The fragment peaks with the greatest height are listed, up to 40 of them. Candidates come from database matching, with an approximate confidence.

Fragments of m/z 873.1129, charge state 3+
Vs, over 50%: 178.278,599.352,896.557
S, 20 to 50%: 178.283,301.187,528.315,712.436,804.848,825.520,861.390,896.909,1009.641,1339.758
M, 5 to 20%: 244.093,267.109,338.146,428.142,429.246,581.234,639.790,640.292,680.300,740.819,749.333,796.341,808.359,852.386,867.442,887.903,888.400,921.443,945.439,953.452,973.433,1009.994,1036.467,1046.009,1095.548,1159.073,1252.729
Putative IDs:
  EHAAGDVQIDNQSDQIALLAVQGPK (prob. 99%)
Calculated monoisotopic mass: 2616.3144 Da
Error: +1.0 ppm
Matched intensity: 79%
Bonds covered: 18 of 24
Source protein: Aminomethyltransferase (gcvT, P54378)
Location: 126-150
Order taken from the database: E1-H2, A4-D6, N11-Q12, G23-K25
Peak identities: y9 (896.56); y6 (599.35); y7 (712.44); y8 (825.52); b15^2 (804.85); y3 (301.19); b16^2 (861.39); b17^2 (896.91); y10 (1009.64); y5 (528.32); y13 (1339.76); b8 (808.36); b18^2 (953.45); b9 (921.44); b12^2 M+1 (640.29); b17-NH3^2 (888.40); b19^2 (1009.99); b3 (338.15); b7 (680.30); y12 (1252.73); b12^2 (639.79); b10 (1036.47); parent-NH3^3 (867.44); b16-H2O^2 (852.39); b15-NH3^2 (796.34); b14^2 (740.82); b2 (267.11); y4 (429.25); int. DQ (244.09); b22^2 (1159.07); b6 (581.23); b17-H2O^2 (887.90)

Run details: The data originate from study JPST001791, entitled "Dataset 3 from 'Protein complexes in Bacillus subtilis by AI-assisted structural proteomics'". This sample is of Bacillus subtilis subsp. subtilis str. 168 origin. Conditions of this sample: strain: 168; material: cells, soluble proteome; treatment: in-cell crosslinking with DSSO; extract: crosslinked peptides enriched by cation exchange and size exclusion chromatography. The sample was digested using trypsin. Data were collected on Orbitrap Fusion Lumos.